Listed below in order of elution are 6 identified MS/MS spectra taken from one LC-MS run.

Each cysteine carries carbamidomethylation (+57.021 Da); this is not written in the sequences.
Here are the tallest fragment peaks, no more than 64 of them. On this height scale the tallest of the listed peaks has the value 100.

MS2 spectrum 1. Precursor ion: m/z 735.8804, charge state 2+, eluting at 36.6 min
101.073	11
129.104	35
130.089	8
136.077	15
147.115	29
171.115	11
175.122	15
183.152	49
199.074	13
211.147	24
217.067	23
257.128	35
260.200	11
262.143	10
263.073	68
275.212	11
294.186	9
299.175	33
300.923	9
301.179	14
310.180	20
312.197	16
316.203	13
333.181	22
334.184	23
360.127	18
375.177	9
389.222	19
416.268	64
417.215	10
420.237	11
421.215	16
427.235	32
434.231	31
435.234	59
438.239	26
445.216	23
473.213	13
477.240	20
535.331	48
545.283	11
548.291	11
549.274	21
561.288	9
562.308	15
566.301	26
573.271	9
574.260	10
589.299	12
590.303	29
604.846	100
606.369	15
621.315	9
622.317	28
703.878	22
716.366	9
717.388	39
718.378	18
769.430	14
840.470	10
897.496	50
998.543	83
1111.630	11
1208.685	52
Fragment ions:
- 147.115: y1
- 275.212: y2
- 535.331: y4
- 606.369: y5
- 769.430: y6
- 840.470: y7
- 897.496: y8
- 998.543: y9
- 1111.630: y10
- 1208.685: y11
- 604.846: y11^2
- 263.073: b2
- 360.127: b3
- 473.213: b4
- 574.260: b5
- 129.104: y1-H2O
- 130.089: y1-NH3
- 199.074: b2-CH4SO
- 445.216: a4
- 703.878: p-CH4SO^2
- 294.186: int PIT-H2O
- 312.197: int PIT
- 389.222: int PYK
- 136.077: imm(Y)
Best hit: M[Oxidation]DPITGAYAPYKK
How sure: almost certain

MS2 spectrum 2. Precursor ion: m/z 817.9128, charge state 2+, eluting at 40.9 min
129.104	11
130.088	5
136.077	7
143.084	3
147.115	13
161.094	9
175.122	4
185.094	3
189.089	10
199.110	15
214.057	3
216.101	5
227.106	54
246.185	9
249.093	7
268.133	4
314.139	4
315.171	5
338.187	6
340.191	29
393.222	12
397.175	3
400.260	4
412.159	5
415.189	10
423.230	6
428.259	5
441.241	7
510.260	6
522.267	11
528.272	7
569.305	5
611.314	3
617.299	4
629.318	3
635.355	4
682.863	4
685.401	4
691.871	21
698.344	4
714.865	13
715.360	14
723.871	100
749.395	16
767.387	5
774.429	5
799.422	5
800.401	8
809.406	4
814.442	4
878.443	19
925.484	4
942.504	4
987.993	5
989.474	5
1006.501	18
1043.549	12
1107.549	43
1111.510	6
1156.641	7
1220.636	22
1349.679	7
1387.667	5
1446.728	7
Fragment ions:
- 147.115: y1
- 246.185: y2
- 393.222: y3
- 522.267: y4
- 635.355: y5
- 749.395: y6
- 878.443: y7
- 1006.501: y8
- 1107.549: y9
- 1220.636: y10
- 1349.679: y11
- 1446.728: y12
- 723.871: y12^2
- 767.387: y13^2
- 189.089: b2
- 415.189: b4
- 528.272: b5
- 629.318: b6
- 129.104: y1-H2O
- 130.088: y1-NH3
- 685.401: y6-CH4SO
- 814.442: y7-CH4SO
- 942.504: y8-CH4SO
- 989.474: y8-NH3
- 1043.549: y9-CH4SO
- 1156.641: y10-CH4SO
- 691.871: y12-CH4SO^2
- 714.865: y12-H2O^2
- 715.360: y12-NH3^2
- 268.133: b3-H2O
- 397.175: b4-H2O
- 510.260: b5-H2O
- 611.314: b6-H2O
- 161.094: a2
- 185.094: int SP
- 199.110: int PE-CO
- 227.106: int PE
- 314.139: int SPE
- 340.191: int PEL
- 441.241: int PELT
- 569.305: int PELTQ
- 698.344: int PELTQE
Best hit: TSPELTQENLEM[Oxidation]VK
How sure: almost certain

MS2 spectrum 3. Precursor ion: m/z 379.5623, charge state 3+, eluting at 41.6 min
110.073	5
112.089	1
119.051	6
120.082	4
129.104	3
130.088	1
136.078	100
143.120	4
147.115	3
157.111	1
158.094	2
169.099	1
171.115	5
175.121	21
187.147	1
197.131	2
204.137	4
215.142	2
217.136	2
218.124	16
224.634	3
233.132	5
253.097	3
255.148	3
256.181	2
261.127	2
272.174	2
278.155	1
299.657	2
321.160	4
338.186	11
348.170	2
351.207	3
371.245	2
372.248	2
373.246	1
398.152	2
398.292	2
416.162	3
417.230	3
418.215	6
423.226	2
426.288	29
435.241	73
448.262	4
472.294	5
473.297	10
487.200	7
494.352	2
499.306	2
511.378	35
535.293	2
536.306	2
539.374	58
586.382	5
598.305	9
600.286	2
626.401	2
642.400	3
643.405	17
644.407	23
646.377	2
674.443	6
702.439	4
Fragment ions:
- 175.121: y1
- 338.186: y2
- 435.241: y3
- 218.124: y3^2
- 598.305: y4
- 299.657: y4^2
- 256.181: b2
- 426.288: b4
- 539.374: b5
- 702.439: b6
- 157.111: y1-H2O
- 158.094: y1-NH3
- 321.160: y2-NH3
- 417.230: y3-H2O
- 418.215: y3-NH3
- 120.082: b2-NH3^2
- 398.292: a4
- 511.378: a5
- 674.443: a6
- 143.120: int LG-CO
- 171.115: int LG
- 233.132: int YP-CO
- 261.127: int YP
- 112.089: imm(R-NH3)
- 136.078: imm(Y)
Best hit: RVLGLYPYR
How sure: almost certain

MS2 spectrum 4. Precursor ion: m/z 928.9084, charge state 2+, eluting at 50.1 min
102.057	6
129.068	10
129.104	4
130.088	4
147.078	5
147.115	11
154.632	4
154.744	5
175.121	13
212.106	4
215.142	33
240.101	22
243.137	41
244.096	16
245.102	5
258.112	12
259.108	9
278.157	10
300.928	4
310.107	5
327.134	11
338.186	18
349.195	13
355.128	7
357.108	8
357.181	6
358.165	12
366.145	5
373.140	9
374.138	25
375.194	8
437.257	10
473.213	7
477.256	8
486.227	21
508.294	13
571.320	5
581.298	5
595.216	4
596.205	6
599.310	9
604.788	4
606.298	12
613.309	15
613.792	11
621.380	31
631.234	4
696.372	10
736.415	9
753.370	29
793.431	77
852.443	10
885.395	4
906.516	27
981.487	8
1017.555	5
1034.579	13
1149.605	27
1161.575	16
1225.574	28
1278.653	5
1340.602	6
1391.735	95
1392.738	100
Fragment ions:
- 147.115: y1
- 278.157: y2
- 349.195: y3
- 477.256: y4
- 606.298: y5
- 753.370: y6
- 852.443: y7
- 981.487: y8
- 1225.574: y10
- 1340.602: y11
- 258.112: b2
- 631.234: b6
- 129.104: y1-H2O
- 130.088: y1-NH3
- 1161.575: y10-CH4SO
- 240.101: b2-H2O
- 327.134: b3-H2O
- 102.057: a1
Best hit: EQSGNDPM[Oxidation]EVFEQAMK via the M+1 peak
How sure: highly likely

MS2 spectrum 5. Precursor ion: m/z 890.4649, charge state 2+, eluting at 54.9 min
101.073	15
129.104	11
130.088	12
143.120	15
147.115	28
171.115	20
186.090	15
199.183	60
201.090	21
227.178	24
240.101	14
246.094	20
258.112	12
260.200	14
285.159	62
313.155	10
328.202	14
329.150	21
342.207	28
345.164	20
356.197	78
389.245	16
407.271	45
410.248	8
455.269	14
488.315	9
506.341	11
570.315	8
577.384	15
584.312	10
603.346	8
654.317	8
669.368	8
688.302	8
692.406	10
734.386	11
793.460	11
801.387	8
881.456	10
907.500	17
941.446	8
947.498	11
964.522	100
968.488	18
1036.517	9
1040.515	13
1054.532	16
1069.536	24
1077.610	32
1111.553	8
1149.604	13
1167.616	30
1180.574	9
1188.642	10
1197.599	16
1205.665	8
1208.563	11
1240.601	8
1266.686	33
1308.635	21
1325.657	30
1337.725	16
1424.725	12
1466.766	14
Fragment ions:
- 147.115: y1
- 389.245: y3
- 488.315: y4
- 603.346: y5
- 734.386: y6
- 881.456: y7
- 968.488: y8
- 1069.536: y9
- 1197.599: y10
- 1325.657: y11
- 1424.725: y12
- 171.115: b2
- 285.159: b3
- 356.197: b4
- 455.269: b5
- 129.104: y1-H2O
- 130.088: y1-NH3
- 1180.574: y10-NH3
- 1308.635: y11-NH3
- 143.120: a2
- 328.202: a4
- 101.073: imm(Q)
Best hit: AVNAVQQTSFMDVLEK
How sure: almost certain
Probable second peptide in the scan: LIDVTNSHSSLVAEQLGNTDAVFIK, 3+, precursor 891.15. Ions: b2 227.178, y2 260.200, b3 342.207, y3 407.271, y4 506.341, y6 692.406, y7 793.460, y8 907.500, y9 964.522, b10 1054.532, y10 1077.610, b11 1167.616, y11 1205.665, b12 1266.686, b13 1337.725, b14 1466.766

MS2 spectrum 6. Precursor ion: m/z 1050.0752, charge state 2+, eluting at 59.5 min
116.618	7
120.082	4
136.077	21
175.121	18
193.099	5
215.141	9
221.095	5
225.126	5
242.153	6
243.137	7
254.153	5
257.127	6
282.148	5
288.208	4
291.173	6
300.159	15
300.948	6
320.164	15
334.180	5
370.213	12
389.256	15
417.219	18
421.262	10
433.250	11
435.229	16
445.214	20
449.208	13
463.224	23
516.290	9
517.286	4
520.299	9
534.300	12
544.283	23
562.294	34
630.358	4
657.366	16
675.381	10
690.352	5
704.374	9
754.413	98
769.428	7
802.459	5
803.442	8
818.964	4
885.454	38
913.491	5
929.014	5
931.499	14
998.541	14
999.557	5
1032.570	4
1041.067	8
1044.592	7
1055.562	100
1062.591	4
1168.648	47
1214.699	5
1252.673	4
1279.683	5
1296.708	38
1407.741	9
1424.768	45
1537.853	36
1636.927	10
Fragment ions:
- 175.121: y1
- 288.208: y2
- 389.256: y3
- 520.299: y4
- 754.413: y6
- 885.454: y7
- 998.541: y8
- 1055.562: y9
- 1168.648: y10
- 1296.708: y11
- 1424.768: y12
- 1537.853: y13
- 769.428: y13^2
- 1636.927: y14
- 818.964: y14^2
- 929.014: y16^2
- 243.137: b2
- 300.159: b3
- 463.224: b4
- 562.294: b5
- 675.381: b6
- 803.442: b7
- 931.499: b8
- 1044.592: b9
- 1214.699: b11
- 1279.683: y11-NH3
- 1407.741: y12-NH3
- 704.374: y12-NH3^2
- 225.126: b2-H2O
- 282.148: b3-H2O
- 445.214: b4-H2O
- 544.283: b5-H2O
- 657.366: b6-H2O
- 913.491: b8-H2O
- 215.141: a2
- 435.229: a4
- 534.300: a5
- 1041.067: p-H2O^2
- 193.099: int GY-CO
- 221.095: int GY
- 242.153: int IQ
- 257.127: int QQ
- 320.164: int GYV
- 334.180: int IGY
- 370.213: int IQQ
- 433.250: int IGYV
- 136.077: imm(Y)
Best hit: EIGYVIQQIGLMPHMTIR
How sure: almost certain

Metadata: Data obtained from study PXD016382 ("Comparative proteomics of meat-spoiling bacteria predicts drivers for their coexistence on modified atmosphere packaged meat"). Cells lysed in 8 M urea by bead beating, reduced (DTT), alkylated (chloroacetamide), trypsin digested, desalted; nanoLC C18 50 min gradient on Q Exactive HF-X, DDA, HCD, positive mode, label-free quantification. Conditions of this sample: material: bacterial cells; medium: meat simulation medium; time: exponential growth phase. Protein digestion was performed with trypsin. Acquisition: HCD on Q Exactive HF-X.